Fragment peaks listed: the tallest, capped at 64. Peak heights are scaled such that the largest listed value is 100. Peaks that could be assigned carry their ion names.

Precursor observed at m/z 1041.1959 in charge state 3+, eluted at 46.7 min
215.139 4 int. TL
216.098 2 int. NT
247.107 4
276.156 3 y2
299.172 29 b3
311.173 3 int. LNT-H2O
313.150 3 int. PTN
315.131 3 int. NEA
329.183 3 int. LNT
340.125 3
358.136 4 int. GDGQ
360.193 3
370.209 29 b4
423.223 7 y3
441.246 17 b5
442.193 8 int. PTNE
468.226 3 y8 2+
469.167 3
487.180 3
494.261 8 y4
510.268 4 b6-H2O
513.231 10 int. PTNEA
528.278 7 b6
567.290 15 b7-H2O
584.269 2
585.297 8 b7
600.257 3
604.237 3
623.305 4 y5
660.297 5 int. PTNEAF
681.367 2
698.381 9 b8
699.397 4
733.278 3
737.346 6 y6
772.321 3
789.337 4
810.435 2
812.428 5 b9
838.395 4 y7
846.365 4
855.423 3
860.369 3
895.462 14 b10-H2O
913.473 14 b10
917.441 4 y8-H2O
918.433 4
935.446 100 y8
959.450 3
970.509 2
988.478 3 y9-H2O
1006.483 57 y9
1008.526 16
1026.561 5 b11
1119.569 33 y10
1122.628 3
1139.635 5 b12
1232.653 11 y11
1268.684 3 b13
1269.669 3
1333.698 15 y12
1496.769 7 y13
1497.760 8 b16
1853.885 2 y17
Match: (+57.02)-AAVAASGLNTLLEGDGQYTLLAPTNEAFEK [likely]
Neutral mass: 3120.566 Da

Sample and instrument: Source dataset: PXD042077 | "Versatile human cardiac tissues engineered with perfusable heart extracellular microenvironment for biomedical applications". The sample material stems from Sus scrofa domesticus. Sample details: material: decellularized heart extracellular matrix hydrogel. For digestion, trypsin was used. The mass spectrometer used was Q Exactive HF, with HCD as the fragmentation method.